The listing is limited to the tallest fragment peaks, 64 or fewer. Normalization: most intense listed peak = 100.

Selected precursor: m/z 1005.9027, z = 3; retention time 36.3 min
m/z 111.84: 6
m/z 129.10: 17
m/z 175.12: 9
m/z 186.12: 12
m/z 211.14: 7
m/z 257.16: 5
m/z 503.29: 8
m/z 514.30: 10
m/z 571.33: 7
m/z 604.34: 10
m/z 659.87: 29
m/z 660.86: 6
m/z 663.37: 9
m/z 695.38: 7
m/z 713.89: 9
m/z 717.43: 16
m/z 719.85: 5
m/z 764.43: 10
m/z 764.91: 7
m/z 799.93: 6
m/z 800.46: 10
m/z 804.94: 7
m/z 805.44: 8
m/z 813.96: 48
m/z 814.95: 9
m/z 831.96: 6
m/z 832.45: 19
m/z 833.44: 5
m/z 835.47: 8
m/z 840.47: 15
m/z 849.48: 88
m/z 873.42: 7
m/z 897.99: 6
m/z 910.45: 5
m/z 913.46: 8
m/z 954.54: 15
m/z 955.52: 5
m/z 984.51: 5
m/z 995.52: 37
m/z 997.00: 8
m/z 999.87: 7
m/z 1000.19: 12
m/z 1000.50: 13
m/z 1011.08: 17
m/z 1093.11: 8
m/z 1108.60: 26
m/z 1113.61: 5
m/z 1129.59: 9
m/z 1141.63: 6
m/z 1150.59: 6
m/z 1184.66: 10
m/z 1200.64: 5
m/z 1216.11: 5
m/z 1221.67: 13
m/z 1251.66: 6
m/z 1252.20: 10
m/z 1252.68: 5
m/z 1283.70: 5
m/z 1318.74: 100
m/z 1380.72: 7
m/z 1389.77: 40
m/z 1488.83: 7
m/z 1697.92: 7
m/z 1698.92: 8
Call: GKAGTVTEEKKPVTTVAPLLYDLTSLQR (0.90)
Modified residues: none
Elemental formula: C134H227N35O43
Explained intensity: 73%
Bonds covered: 17 of 27
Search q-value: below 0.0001
Protein match: DNA topoisomerase (Amuc_0898, B2UQJ6)
Residues: 275-302
Organism: Akkermansia muciniphila
Neutral mass: 3014.686 Da
Order not fixed by the main ion series: G1-K2, G4-V6, T7-E9, K10-V13, S25-Q27
Fragment ions:
1318.74	y11
849.48	b17^2+
813.96	b16^2+
1389.77	y12
995.52	y8
659.87	y11^2+
1108.60	y9
832.45	y7
1011.08	b20^2+
717.43	y6
840.47	b17-H2O^2+
954.54	b19^2+
1221.67	y10
186.12	b2
514.30	b6
764.43	b15^2+
604.34	y5
175.12	y1
713.89	b14^2+
663.37	b13^2+
1698.92	b17 iso1
805.44	b16-NH3^2+
503.29	y4
804.94	b16-H2O^2+
1488.83	y13
873.42	b9
1697.92	b17
695.38	y12^2+
211.14	int(PL)
1141.63	b22-NH3^2+
897.99	b18^2+
984.51	b10-NH3
257.16	b3

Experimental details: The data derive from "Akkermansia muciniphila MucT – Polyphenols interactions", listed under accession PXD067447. This one is from Akkermansia muciniphila ATCC BAA-835. enzyme=trypsin. Mass spectrometer: Orbitrap Exploris 480. Fragmentation method: HCD.